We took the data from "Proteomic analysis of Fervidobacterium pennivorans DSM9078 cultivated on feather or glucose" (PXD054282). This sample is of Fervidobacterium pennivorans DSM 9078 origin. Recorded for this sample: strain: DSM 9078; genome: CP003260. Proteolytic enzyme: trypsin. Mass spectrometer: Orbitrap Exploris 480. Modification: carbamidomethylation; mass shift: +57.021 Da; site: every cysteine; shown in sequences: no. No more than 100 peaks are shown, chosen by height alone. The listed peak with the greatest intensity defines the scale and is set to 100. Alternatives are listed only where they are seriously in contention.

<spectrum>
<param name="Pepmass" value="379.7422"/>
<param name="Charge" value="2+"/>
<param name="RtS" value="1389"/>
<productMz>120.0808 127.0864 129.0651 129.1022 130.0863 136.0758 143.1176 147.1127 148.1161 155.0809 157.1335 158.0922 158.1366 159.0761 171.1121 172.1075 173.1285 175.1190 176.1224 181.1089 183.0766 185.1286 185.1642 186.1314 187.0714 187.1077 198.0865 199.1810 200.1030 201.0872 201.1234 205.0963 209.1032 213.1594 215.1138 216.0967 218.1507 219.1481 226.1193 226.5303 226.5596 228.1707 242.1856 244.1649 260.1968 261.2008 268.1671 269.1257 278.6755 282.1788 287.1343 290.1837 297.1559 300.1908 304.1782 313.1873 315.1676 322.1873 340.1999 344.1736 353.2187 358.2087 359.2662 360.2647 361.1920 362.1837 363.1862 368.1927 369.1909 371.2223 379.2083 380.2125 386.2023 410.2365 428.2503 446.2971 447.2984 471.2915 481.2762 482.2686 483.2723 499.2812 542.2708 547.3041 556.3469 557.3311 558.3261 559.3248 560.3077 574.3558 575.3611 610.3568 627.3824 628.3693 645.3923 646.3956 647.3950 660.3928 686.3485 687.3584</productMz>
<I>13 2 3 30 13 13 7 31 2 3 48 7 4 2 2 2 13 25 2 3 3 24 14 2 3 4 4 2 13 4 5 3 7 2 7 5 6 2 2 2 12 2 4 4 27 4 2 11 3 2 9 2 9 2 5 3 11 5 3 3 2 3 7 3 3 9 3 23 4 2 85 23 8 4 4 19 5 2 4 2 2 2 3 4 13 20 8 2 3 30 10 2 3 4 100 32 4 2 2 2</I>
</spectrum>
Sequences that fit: {"IAQSVIK": "secure, 99%"}
Modified residues: none
Monoisotopic mass: 757.4698 Da
Precursor mass error: +0.1 ppm
Share of listed intensity explained: 59%
Bond coverage: 6 of 6
Protein: Uncharacterized protein involved in exopolysaccharide biosynthesis (Ferpe_0101, H9U9S0)
Measured neutral mass: 757.470 Da
Peak assignments:
y6: 645.3923
a2: 157.1335
y6 isotope: 646.3956
y1: 147.1127
y1-H2O: 129.1022
y5: 574.3558
y2: 260.1968
b2: 185.1286
y5-NH3: 557.3311
y4: 446.2971
internal VI-CO: 185.1642
internal AQ: 200.1030
y1-NH3: 130.0863
y5-H2O: 556.3469
internal QSV: 315.1676
internal AQS-H2O: 269.1257
y5 isotope: 575.3611
internal AQS: 287.1343
internal QSV-H2O: 297.1559
internal AQSV: 386.2023
y3: 359.2662
internal QS: 216.0967
y4 isotope: 447.2984
y2-H2O: 242.1856
a2 isotope: 158.1366
internal SV: 187.1077
y6 2nd isotope: 647.3950
internal QSVI: 428.2503
y6-NH3: 628.3693
internal QS-H2O: 198.0865
y2 isotope: 261.2008
b5-H2O: 481.2762
y6-H2O: 627.3824
b3: 313.1873
y5-H2O^2: 278.6755
internal SVI: 300.1908
b2 isotope: 186.1314
internal SVI-H2O: 282.1788
internal VI: 213.1594
y1 isotope: 148.1161
internal AQ-CO: 172.1075